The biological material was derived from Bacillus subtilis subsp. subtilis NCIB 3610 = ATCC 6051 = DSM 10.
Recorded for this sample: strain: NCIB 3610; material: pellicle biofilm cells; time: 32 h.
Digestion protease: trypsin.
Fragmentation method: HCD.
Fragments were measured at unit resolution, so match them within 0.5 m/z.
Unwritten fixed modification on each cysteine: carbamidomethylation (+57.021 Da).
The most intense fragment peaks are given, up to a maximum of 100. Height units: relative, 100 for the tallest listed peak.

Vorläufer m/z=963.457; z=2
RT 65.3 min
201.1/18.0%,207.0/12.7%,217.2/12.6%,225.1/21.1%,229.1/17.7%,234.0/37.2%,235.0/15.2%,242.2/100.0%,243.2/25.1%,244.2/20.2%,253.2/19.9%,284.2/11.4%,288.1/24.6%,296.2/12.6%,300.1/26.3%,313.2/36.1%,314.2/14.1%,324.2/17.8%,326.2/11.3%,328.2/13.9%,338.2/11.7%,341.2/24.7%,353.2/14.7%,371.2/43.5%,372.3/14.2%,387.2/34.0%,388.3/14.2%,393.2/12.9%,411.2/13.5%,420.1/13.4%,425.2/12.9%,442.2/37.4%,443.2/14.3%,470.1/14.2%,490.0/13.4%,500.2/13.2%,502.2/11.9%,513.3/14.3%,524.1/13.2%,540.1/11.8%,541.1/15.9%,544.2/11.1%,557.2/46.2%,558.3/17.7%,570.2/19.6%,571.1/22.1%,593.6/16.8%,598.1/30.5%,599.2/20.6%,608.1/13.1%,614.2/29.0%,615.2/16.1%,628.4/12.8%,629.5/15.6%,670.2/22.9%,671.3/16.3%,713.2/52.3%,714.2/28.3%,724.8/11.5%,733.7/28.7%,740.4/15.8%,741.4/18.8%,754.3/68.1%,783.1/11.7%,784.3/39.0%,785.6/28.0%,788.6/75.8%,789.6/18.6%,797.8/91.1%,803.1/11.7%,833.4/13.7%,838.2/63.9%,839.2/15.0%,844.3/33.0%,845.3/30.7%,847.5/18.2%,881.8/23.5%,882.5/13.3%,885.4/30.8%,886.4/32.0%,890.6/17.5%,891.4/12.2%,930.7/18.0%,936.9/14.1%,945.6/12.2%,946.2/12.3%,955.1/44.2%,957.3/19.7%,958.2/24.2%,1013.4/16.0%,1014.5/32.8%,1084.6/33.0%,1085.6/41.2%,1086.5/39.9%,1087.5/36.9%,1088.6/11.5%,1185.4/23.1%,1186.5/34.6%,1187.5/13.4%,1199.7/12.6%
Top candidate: (-17.03)-QTTFHDMIEVALHSVSQ
Certainty: very strong, 99%
Modified residues: cyclisation to pyroglutamate on the N-terminus | Chemical formula: C84H128N22O28S | Calculated mass: 1924.8989 Da | Share of listed intensity explained: 15% | Bond coverage: 9 of 16 | From protein: Purine nucleoside phosphorylase DeoD-type (deoD, O34925) | Taxon: Bacillus subtilis | Precursor neutral mass: 1924.899 Da
Peak annotations: 234.0 y2; 420.1 y4; 557.2 y5; 670.2 y6; 741.4 y7; 598.1 b5; 713.2 b6; 844.3 b7; 957.3 b8; 1185.4 b10; 570.2 a5; 558.3 y5 iso1; 714.2 b6 iso1